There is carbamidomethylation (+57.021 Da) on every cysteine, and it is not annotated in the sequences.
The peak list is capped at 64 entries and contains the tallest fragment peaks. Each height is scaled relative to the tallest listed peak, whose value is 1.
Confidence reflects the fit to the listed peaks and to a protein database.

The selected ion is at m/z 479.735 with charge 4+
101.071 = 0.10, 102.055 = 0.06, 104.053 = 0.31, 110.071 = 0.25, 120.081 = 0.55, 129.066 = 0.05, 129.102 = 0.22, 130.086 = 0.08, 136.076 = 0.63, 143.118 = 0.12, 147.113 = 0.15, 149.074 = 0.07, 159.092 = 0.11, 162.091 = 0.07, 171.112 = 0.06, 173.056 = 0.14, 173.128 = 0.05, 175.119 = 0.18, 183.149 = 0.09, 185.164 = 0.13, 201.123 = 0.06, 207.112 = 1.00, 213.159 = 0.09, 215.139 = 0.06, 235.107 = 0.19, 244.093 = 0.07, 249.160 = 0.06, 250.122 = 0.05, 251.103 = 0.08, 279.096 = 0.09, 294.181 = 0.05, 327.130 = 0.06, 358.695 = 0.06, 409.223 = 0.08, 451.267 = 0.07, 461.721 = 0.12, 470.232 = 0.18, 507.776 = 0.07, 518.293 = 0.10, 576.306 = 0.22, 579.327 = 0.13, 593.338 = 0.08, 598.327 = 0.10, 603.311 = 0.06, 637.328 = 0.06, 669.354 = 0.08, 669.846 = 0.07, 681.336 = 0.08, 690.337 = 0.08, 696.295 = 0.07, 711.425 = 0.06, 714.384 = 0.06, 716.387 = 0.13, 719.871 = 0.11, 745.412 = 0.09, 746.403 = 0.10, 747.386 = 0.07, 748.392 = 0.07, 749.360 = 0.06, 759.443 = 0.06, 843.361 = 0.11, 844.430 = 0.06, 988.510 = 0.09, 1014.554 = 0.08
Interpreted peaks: y1 +R at 175.119, y3 +YL at 451.267, y4 +Q at 579.327, y5 +H at 716.387, y5++ at 358.695, y6 +Q at 844.430, y8 +AV at 1014.554, y8++ at 507.776, y9++ +H at 576.306, y10++ +W at 669.354, y11++ +T at 719.871, b2 +SF at 235.107, a2 at 207.112, int(GA) at 129.066, int(AV-CO) at 143.118, int(AV) at 171.112, int(DG) at 173.056, int(DGA) at 244.093, imm(Q) at 101.071, imm(H) at 110.071, imm(F) at 120.081, imm(Y) at 136.076, imm(W) at 159.092
Leading candidate: SFDGATWHAVQHQYLR
Confidence in the match: 0.99
Other contenders: none in contention
Modified residues: none
Monoisotopic mass: 1914.9125 Da
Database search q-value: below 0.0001
Measured neutral mass: 1914.911 Da

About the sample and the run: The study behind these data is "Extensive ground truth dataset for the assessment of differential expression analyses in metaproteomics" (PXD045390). Digestion enzyme: trypsin. MS2 spectra: HCD, acquired on Orbitrap Exploris 480.